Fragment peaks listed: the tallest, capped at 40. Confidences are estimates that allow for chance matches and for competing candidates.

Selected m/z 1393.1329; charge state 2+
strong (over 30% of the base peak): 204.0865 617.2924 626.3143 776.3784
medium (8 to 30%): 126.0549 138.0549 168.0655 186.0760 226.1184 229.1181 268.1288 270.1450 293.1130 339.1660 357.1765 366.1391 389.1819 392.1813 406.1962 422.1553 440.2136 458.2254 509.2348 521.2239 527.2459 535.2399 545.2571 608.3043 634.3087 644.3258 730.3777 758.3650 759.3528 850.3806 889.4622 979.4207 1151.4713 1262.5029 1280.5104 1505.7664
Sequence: VEYELSEEGDEPQYLDLPSTATSVN (90%)
Modifications: none | Formula: C120H181N27O49 | Calculated monoisotopic mass: 2784.2501 Da | Matched intensity: 57% | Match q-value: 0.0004 | Source protein: Fibronectin (FN1, P02751) | Residues: 752-776 | Precursor neutral mass: 2784.251 Da | Residues the ladder does not order: V1-E2, S6-E7, G9-D10, P12-D16, P18-N25
Labelled peaks: 776.38 y8, 617.29 internal-PQYLD, 759.35 y8-17, 458.23 internal-PSTAT, 889.46 y9, 634.31 b5, 521.22 b4, 1280.51 b11, 730.38 internal-PQYLDL, 357.18 internal-PSTA, 392.18 b3, 229.12 b2, 1151.47 b10, 979.42 b8, 422.16 internal-EYE, 406.20 internal-YEL, 758.37 y8-18, 389.18 internal-PQY, 545.26 internal-PSTATS, 1262.50 b11-18, 535.24 internal-EYEL, 850.38 b7

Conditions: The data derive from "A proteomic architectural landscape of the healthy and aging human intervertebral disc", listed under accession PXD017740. The material is from Homo sapiens. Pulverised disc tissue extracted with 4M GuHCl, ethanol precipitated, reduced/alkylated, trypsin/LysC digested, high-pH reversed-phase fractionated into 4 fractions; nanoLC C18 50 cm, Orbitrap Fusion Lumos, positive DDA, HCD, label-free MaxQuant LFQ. Sample conditions: material: intervertebral disc; extract: 4M guanidine hydrochloride extract, tryptic peptides; fraction: high pH reversed-phase fraction 2. Enzymatic digestion was performed using trypsin. Spectra were recorded on Orbitrap Fusion Lumos using HCD fragmentation.